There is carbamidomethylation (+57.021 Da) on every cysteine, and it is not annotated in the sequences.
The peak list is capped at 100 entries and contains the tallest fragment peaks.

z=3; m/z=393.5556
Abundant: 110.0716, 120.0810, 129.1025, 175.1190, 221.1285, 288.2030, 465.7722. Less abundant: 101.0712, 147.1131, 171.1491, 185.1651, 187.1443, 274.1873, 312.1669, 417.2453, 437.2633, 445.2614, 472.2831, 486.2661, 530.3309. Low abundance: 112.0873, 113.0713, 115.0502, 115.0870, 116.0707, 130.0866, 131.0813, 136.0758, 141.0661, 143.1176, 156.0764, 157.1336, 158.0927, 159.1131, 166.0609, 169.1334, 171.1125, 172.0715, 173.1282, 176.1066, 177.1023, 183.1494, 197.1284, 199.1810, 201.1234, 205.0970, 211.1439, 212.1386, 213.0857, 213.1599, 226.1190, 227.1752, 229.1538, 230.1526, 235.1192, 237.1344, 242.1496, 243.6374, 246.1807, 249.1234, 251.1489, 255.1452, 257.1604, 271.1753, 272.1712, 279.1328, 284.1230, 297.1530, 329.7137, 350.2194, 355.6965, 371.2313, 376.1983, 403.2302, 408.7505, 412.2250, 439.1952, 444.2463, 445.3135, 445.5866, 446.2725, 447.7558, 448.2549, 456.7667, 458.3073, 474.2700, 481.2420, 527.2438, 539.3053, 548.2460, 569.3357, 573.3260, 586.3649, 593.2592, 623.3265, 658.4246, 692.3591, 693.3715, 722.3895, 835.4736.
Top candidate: no confident match

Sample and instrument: The sample was prepared from Oryza sativa. Sample details: strain: Zhonghua 11 (japonica); material: seedlings; extract: anti-FLAG immunoprecipitation, in-gel trypsin digest. Measurements were performed with LTQ Orbitrap Velos as the instrument.